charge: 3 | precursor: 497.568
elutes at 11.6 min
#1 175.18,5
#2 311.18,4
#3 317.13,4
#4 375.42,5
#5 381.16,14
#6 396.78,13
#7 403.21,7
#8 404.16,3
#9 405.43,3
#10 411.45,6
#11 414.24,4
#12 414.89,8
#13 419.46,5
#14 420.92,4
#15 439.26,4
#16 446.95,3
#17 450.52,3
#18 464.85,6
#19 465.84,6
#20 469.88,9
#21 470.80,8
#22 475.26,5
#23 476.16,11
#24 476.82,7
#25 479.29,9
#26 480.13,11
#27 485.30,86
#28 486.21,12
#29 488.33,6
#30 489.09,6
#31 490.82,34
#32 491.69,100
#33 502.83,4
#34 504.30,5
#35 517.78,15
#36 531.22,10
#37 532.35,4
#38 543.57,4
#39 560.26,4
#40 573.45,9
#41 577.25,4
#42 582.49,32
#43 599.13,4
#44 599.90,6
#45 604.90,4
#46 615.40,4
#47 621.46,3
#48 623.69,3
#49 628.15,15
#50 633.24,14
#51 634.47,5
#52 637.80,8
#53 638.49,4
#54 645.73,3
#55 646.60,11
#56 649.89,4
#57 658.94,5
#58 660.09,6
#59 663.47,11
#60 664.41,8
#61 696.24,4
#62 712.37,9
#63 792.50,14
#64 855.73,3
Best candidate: QAQEC[Carbamidomethyl]LKEEAER
Est. probability: 0.99
Runners-up: nothing close
Calculated monoisotopic mass: 1489.6831 Da
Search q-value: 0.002
Source protein: Small ribosomal subunit protein uS2 (rpsB, A0A136WF63)
Residues: 75-86
Order taken from the database: Q1-A2, C5-L6, E9-E11
Ions assigned: {"175.18": "y1", "311.18": "b3-17", "381.16": "y6^2+", "485.30": "b8-18^2+", "491.69": "precursor-18^3+", "504.30": "y4", "517.78": "y8^2+", "573.45": "y9-18^2+", "582.49": "y9^2+", "633.24": "y5", "646.60": "y10^2+", "658.94": "b11^2+", "712.37": "b6-18"}

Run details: Species listed for the study: Acetobacterium wieringae and Anaerotignum neopropionicum DSM 3847. Recorded for this sample: strain: Acetobacterium wieringae strain JM + Anaerotignum neopropionicum DSM 3847; material: cell pellet; treatment: carbon monoxide with 20 mM acetate; medium: basal medium with 1 mM formate, 0.1 g/L yeast extract, 20 mM acetate, CO/N2/CO2 (50:30:20) headspace; time: day 4; extract: SDS lysate, in-gel trypsin digest; fraction: gel slice 2. Proteins were digested with trypsin. Spectra were recorded on LTQ Orbitrap using CID fragmentation. The fragment scans are low resolution (about ±0.5 m/z).